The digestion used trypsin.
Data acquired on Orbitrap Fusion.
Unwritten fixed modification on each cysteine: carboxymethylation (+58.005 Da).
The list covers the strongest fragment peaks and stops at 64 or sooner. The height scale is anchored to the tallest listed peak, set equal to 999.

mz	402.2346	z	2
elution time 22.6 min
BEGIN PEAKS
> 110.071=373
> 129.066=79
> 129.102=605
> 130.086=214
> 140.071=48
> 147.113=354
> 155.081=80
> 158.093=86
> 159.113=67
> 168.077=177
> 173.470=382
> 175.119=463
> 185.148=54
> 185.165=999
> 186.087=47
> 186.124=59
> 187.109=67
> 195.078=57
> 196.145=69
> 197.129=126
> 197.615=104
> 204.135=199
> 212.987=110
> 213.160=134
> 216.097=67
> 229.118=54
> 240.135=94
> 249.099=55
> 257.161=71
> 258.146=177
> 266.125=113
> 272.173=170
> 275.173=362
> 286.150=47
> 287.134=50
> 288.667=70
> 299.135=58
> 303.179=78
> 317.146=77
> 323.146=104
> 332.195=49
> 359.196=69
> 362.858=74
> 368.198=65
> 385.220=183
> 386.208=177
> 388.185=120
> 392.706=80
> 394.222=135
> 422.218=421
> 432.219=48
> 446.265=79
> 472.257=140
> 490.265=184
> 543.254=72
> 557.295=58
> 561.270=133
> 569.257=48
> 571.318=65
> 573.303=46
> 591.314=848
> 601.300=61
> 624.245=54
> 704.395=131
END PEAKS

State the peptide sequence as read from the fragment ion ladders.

The precursor is at m/z 402.2346, its charge is 2+, and its neutral mass is 802.455 Da.

Series: y; read from: C-terminus; start: water plus a proton (19.018):
y1 147.113: +128.095 = K
y2 204.135: +57.022 = G
y3 275.173: +71.038 = A
y5 490.265: +215.092 = tentatively N + T, or Q + S, order unknown
y6 591.314: +101.049 = T
y7 704.395: +113.081 = L/I
From the last y ion to the intact peptide (MH+): 99.07 = V

So far the sequence reads VLT<215.092>AGK, with masses in place of the unread parts. Any L could be I.

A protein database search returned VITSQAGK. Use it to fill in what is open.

SQ accounts for the 215.092 gap (calc. 215.091).
Calculated mass 802.455 Da; observed 802.455 Da.

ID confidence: 99%
Matched peaks: 147.113 y1; 204.135 y2; 275.173 y3; 490.265 y5; 591.314 y6; 704.395 y7; 213.160 b2; 129.102 y1-H2O; 130.086 y1-NH3; 186.124 y2-H2O; 187.109 y2-NH3; 257.161 y3-H2O; 258.146 y3-NH3; 385.220 y4-H2O; 386.208 y4-NH3; 472.257 y5-H2O; 573.303 y6-H2O; 185.165 a2; 129.066 AG internal; 216.097 SQ internal; 287.134 SQA internal; 299.135 TSQ-H2O internal; 317.146 TSQ internal; 388.185 TSQA internal